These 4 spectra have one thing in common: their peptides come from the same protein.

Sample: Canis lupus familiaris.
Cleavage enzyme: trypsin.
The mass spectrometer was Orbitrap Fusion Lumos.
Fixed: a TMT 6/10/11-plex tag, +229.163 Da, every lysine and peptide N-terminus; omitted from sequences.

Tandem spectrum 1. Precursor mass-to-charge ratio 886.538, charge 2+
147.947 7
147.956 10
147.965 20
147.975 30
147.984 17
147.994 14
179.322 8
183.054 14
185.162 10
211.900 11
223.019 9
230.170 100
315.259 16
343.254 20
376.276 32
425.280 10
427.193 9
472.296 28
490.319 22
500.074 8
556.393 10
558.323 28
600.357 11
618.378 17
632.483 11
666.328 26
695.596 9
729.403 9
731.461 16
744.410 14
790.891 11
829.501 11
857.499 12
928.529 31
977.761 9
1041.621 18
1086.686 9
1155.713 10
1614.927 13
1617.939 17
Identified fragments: 230.170 is intact tag, 315.259 is a(1)+, 343.254 is b(1)+, 376.276 is y(1)+, 472.296 is b(2)+, 490.319 is y(2)+, 600.357 is b(3)+, 618.378 is y(3)+, 731.461 is y(4)+, 744.410 is b(5)+, 829.501 is a(6)+, 857.499 is b(6)+, 928.529 is b(7)+, 1041.621 is b(8)+
Best hit: IEQSGLALIQNK
Est. probability: 99%

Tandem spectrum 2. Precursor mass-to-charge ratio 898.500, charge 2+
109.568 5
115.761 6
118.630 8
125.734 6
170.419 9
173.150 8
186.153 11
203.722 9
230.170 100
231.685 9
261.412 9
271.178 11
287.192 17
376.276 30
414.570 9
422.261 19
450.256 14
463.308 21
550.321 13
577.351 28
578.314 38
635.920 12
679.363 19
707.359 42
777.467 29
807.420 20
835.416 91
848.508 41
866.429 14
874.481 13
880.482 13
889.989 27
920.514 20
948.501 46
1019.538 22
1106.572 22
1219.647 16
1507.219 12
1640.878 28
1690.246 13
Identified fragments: 230.170 is intact tag, 287.192 is b(1)+, 376.276 is y(1)+, 422.261 is a(2)+, 450.256 is b(2)+, 463.308 is y(2)+, 550.321 is a(3)+, 577.351 is y(3)+, 578.314 is b(3)+, 679.363 is a(4)+, 707.359 is b(4)+, 777.467 is y(5)+, 807.420 is a(5)+, 835.416 is b(5)+, 848.508 is y(6)+, 889.989 is p-NH3++, 948.501 is b(6)+, 1019.538 is b(7)+, 1106.572 is b(8)+, 1219.647 is b(9)+
Best hit: GYQEQIASLNSK
Est. probability: 99%

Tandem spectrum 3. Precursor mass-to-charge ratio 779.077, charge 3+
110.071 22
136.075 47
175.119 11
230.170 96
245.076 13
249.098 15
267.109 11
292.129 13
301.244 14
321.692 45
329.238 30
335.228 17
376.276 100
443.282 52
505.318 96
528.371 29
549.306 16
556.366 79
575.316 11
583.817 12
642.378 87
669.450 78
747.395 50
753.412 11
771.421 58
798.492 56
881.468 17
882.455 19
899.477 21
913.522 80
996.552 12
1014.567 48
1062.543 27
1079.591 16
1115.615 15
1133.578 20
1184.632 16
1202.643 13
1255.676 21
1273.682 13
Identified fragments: 110.071 is Imm-H, 136.075 is Imm-Y, 230.170 is intact tag, 245.076 is internal ED, 249.098 is internal EH-H2O, 267.109 is internal EH, 292.129 is internal YQ, 301.244 is a(1)+, 321.692 is y(3)++, 329.238 is b(1)+, 376.276 is y(1)+, 443.282 is b(2)+, 505.318 is y(2)+, 528.371 is a(3)+, 556.366 is b(3)+, 642.378 is y(3)+, 669.450 is b(4)+, 753.412 is y(4)-H2O+, 771.421 is y(4)+, 798.492 is b(5)+, 881.468 is y(5)-H2O+, 882.455 is y(5)-NH3+, 899.477 is y(5)+, 913.522 is b(6)+, 996.552 is b(7)-H2O+, 1014.567 is b(7)+, 1062.543 is y(6)+, 1115.615 is b(8)+, 1133.578 is y(7)+, 1184.632 is b(9)-H2O+, 1202.643 is b(9)+, 1255.676 is b(10)-H2O+, 1273.682 is b(10)+
Best hit: VNLLEDTTSAYQEHEK
Est. probability: 99%

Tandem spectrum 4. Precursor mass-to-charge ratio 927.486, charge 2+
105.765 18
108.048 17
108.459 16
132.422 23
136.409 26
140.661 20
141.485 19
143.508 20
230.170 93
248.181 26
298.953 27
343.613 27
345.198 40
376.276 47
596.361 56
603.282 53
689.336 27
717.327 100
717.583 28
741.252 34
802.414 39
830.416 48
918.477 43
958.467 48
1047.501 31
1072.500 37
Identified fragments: 230.170 is intact tag, 345.198 is b(1)+, 376.276 is y(1)+, 596.361 is y(3)+, 603.282 is b(3)+, 717.327 is b(4)+, 802.414 is a(5)+, 830.416 is b(5)+, 918.477 is p-H2O++, 958.467 is b(6)+, 1072.500 is b(7)+
Best hit: DEENIQNSVGYK
Est. probability: 99%

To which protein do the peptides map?
Nesprin-1 (SYNE1, A0A8C0SWQ7).